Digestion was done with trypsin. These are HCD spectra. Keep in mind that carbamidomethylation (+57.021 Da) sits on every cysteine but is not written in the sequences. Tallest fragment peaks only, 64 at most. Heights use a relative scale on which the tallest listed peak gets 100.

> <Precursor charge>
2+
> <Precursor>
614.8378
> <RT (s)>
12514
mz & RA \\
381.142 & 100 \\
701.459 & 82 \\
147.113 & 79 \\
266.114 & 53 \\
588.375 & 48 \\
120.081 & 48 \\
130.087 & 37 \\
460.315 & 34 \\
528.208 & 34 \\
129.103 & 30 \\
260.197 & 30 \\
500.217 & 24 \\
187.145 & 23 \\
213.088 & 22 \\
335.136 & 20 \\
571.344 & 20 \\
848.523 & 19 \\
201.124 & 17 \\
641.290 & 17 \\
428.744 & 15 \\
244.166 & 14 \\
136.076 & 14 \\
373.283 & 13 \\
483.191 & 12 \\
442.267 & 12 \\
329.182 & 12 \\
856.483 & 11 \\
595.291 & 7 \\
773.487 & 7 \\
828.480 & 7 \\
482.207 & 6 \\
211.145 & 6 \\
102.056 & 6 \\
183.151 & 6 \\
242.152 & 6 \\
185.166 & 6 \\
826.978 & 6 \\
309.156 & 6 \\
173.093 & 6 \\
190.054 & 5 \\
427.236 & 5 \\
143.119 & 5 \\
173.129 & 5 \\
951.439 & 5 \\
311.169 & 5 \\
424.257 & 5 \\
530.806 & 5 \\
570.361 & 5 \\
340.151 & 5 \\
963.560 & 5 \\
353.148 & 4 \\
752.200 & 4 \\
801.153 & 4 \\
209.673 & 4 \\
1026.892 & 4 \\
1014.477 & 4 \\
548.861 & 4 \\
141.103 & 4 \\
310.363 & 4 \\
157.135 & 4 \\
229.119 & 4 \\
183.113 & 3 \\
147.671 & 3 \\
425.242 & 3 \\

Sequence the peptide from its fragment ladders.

The precursor's neutral mass is 1227.661 Da, given m/z 614.8378 and charge 2+.

y series, reading in from the C-terminus, initial value water plus a proton (19.018):
y1 147.113: +128.095 = K
y2 260.197: +113.084 = L/I
y3 373.283: +113.086 = L/I
y4 460.315: +87.032 = S
y5 588.375: +128.060 = Q
y6 701.459: +113.084 = L/I
y7 848.523: +147.064 = F
y8 963.560: +115.037 = D
MH+ minus the last y ion: 265.11 = a gap that may be H + Q (this step gives no order)

Reading the b ions from the N-terminus, with a proton (1.007) as the start:
b? 266.114: +265.107 = a gap that may be H + Q (this step gives no order)
b? 381.142: +115.028 = D
b? 528.208: +147.066 = F
b? 641.290: +113.082 = L/I

Partial sequence: (265.107 Da)DFLQSLLK. I and L are not distinguished.

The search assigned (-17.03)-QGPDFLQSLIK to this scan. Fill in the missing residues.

265.107 = (-17.03)-QGP (calculated 265.106)
Calculated mass 1227.650 Da; observed 1227.661 Da.

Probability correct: 99%
Peak annotations: imm. F (120.081); y1-H2O+ (129.103); y1-NH3+ (130.087); y1+ (147.113); int SL-CO (173.129); int SL-H2O (183.113); int SL (201.124); int PD (213.088); int LQ (242.152); y2+ (260.197); b3+ (266.114); int LQS-H2O (311.169); int LQS (329.182); a4+ (353.148); y3+ (373.283); b4+ (381.142); int LQSL (442.267); y4+ (460.315); a5+ (500.217); b5+ (528.208); y9++ (530.806); y5-H2O+ (570.361); y5-NH3+ (571.344); y5+ (588.375); b6+ (641.290); y6+ (701.459); y7+ (848.523); y8+ (963.560)